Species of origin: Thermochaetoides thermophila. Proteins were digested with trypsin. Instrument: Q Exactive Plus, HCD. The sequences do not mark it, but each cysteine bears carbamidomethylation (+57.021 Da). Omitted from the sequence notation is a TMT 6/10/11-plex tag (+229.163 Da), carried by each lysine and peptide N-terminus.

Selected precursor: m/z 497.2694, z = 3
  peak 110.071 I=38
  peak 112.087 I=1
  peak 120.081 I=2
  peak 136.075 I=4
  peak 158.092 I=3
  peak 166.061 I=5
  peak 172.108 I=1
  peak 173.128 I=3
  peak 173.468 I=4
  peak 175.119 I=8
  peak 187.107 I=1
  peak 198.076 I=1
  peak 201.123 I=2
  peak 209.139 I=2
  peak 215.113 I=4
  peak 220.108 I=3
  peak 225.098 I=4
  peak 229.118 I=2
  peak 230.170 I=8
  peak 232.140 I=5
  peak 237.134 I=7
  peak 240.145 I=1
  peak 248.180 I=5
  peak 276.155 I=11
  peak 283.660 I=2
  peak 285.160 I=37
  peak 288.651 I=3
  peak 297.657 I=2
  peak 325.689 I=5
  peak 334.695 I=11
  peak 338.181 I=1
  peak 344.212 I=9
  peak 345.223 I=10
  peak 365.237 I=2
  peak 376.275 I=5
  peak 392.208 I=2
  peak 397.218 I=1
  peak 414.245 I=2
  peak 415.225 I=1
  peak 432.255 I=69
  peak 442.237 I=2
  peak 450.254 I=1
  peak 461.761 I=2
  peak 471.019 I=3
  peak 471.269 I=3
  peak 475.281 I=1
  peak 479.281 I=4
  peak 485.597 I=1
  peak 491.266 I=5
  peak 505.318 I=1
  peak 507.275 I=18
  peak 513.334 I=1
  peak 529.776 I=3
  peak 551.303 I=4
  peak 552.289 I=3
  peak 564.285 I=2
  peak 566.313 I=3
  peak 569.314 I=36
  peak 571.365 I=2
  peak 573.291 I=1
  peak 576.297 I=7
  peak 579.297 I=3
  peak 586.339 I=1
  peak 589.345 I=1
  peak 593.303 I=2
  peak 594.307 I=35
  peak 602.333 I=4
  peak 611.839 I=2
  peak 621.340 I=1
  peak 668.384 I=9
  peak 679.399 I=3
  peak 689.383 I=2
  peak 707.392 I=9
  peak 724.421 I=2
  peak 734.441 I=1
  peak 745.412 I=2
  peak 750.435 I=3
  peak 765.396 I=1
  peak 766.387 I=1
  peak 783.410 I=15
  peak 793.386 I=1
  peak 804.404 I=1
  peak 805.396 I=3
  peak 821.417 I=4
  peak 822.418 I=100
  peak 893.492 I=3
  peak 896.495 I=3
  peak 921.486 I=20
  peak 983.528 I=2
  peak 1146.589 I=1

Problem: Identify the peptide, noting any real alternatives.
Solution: NYSIDVHSIGR
Conf.: near certain, 99%
Competing matches: none found

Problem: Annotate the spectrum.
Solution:
mz,ion
175.119,y1
232.140,y2
345.223,y3
432.255,y4
569.314,y5
285.160,y5++
668.384,y6
334.695,y6++
783.410,y7
392.208,y7++
896.495,y8
983.528,y9
1146.589,y10
344.212,b1
507.275,b2
594.307,b3
707.392,b4
822.418,b5
921.486,b6
529.776,b7++
573.291,b8++
158.092,y1-NH3
215.113,y2-NH3
414.245,y4-H2O
415.225,y4-NH3
551.303,y5-H2O
552.289,y5-NH3
276.155,y5-H2O++
325.689,y6-H2O++
765.396,y7-H2O
766.387,y7-NH3
576.297,b3-H2O
689.383,b4-H2O
804.404,b5-H2O
805.396,b5-NH3
564.285,b8-H2O++
479.281,a2
566.313,a3
679.399,a4
893.492,a6
491.266,prec-H2O+++
173.128,SI-CO internal
201.123,SI internal
209.139,VH-CO internal
225.098,HS internal
229.118,ID internal
237.134,VH internal
338.181,HSI internal
110.071,immonium H
112.087,immonium R-NH3
136.075,immonium Y
230.170,cleaved tag

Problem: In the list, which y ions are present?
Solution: y1, y2, y3, y4, y5, y6, y7, y8, y9 and y10.